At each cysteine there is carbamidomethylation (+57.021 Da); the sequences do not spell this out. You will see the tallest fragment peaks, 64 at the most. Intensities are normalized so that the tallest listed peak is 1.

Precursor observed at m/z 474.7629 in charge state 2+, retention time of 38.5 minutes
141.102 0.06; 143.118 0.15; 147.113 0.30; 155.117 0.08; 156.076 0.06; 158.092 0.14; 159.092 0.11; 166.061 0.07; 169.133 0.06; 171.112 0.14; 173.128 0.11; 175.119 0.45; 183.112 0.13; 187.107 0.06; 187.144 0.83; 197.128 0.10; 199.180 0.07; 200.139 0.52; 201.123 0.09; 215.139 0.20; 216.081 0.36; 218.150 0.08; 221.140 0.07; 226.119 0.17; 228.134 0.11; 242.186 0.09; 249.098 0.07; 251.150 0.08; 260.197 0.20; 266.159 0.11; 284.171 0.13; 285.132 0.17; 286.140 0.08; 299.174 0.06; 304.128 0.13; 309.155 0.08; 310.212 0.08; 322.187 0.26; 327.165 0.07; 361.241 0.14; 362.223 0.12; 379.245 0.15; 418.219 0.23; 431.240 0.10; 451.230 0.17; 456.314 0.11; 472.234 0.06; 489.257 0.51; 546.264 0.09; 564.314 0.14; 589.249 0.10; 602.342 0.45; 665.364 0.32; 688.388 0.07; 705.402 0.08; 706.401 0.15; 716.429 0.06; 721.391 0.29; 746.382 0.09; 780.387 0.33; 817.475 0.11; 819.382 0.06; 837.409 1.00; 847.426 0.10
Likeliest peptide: NIASTLMAK
Match probability: 90%
PTMs: none | Share of listed intensity explained: 13% | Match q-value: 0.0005 | Source protein: Pre-mRNA-processing factor 6 (PRPF6, Q2KJJ0) | Neutral mass: 947.511 Da | Residues the ladder does not order: N1-I2, S4-M7
Ion assignments: a2 200.139 | y1 147.113 | y7 721.391 | b2 228.134 | y2-NH3 201.123 | y2 218.150 | b3 299.174
Likely interfering peptide: IGDTIEFR [z=2] - b2 171.112 | y1 175.119 | b3 286.140 | y2 322.187 | y3 451.230 | y4 564.314 | y5 665.364 | y6 780.387 | y7 837.409

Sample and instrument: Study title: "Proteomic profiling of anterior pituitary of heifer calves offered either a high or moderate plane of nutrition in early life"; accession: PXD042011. The sample was sourced from Bos taurus. Conditions of this sample: material: anterior pituitary; time: 21 weeks of age. The protease used was trypsin. These are HCD spectra acquired on Q Exactive HF.